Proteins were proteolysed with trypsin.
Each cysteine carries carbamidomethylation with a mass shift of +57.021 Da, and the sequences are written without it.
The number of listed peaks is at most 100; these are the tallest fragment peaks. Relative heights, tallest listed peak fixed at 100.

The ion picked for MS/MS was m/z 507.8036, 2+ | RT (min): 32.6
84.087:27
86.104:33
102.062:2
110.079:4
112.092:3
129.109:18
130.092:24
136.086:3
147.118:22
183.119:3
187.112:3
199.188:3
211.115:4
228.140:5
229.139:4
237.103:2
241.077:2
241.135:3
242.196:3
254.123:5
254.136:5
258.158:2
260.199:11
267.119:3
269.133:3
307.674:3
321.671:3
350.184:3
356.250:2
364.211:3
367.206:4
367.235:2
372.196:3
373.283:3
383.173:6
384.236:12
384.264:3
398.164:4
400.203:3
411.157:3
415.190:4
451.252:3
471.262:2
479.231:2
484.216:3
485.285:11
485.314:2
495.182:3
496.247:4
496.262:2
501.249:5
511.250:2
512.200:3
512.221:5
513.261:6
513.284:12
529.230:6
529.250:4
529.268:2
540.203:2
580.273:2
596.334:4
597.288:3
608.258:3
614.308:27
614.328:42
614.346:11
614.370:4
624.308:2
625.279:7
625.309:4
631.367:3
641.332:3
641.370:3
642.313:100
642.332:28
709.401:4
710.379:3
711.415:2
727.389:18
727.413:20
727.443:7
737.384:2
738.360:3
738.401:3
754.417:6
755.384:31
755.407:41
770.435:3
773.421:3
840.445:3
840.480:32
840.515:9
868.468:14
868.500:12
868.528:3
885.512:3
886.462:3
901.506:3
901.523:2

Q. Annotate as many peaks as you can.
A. 260.20 y2, 307.67 y5-NH3 2+, 356.25 y3-NH3, 367.21 b3-NH3, 373.28 y3, 384.24 b3, 451.25 y7 2+, 485.29 a4, 496.25 b4-NH3, 513.28 b4, 614.33 a5, 614.35 y5-NH3, 624.31 b5-H2O, 631.37 y5, 642.31 b5, 727.41 a6, 737.38 b6-H2O, 755.41 b6, 770.44 y6-NH3, 868.50 b7, 901.51 y7

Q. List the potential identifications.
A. INREELLK
Certainty: strong
Not ruled out: -

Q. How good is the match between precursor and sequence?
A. Error +5.6 ppm vs. calculated m/z 507.8007.

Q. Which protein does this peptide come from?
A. Phosphogluconate dehydratase (edd, P56111, Helicobacter pylori), residues 202 to 209.

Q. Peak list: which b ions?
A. b3, b4, b5, b6 and b7.

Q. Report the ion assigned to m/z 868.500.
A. What appears at m/z 868.500 is b7, namely the first 7 residues (INREELL), charge 1+.